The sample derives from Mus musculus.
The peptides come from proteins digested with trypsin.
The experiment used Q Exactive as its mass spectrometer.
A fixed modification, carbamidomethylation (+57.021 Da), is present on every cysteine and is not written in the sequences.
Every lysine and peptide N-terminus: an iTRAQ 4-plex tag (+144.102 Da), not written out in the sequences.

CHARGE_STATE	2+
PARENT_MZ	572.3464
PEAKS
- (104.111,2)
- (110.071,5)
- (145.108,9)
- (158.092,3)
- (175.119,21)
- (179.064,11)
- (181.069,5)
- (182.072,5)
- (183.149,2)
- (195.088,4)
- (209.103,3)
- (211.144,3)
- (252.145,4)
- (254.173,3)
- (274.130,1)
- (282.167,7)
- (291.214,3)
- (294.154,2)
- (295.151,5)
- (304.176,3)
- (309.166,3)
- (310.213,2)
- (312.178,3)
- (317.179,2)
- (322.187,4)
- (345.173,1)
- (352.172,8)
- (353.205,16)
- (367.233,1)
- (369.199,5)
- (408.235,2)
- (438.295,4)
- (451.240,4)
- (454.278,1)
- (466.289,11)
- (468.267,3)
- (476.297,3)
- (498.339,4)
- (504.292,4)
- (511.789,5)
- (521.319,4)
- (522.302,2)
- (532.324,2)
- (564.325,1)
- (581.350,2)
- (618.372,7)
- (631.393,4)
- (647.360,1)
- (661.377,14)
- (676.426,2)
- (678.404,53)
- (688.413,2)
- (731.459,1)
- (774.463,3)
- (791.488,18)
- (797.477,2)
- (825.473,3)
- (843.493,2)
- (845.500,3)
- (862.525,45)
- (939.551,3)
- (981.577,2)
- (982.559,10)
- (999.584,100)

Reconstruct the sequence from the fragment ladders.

In neutral form, the 2+ precursor at m/z 572.3464 has a mass of 1142.678 Da.

From the C-terminus, the y series, with water plus one proton (19.018) as its origin:
y1 175.119: +156.101 = R
y2 312.178: +137.059 = H
y3 369.199: +57.021 = G
y4 468.267: +99.068 = V
y5 581.350: +113.083 = L/I
y6 678.404: +97.054 = P
y7 791.488: +113.084 = L/I
y8 862.525: +71.037 = A
Gap between the last y ion and the whole peptide (MH+): 281.16 = H with the terminal +144.10

b ions in order from the N-terminus, measured from a proton (1.007):
b1 282.167: +281.160 = H with the terminal +144.10
b2 353.205: +71.038 = A
b3 466.289: +113.084 = L/I
b5 676.426: +210.137 = a gap, perhaps L/I + P

Spectrum assigned to HALPLVGHR (calc. 1142.679 Da). The steps do not tell L from I, so the letters chosen there are not shown by the ladders.

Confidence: 99%
Peak identities:
110.071 H immonium
145.108 whole tag
158.092 y1-NH3
175.119 y1
183.149 int. LP-CO
195.088 int. GH
211.144 int. LP
254.173 a1
282.167 b1
294.154 int. VGH
295.151 y2-NH3
310.213 int. PLV
312.178 y2
352.172 y3-NH3
353.205 b2
367.233 int. PLVG
369.199 y3
438.295 a3
451.240 y4-NH3
466.289 b3
468.267 y4
504.292 int. PLVGH
564.325 y5-NH3
581.350 y5
661.377 y6-NH3
676.426 b5
678.404 y6
774.463 y7-NH3
791.488 y7
845.500 y8-NH3
862.525 y8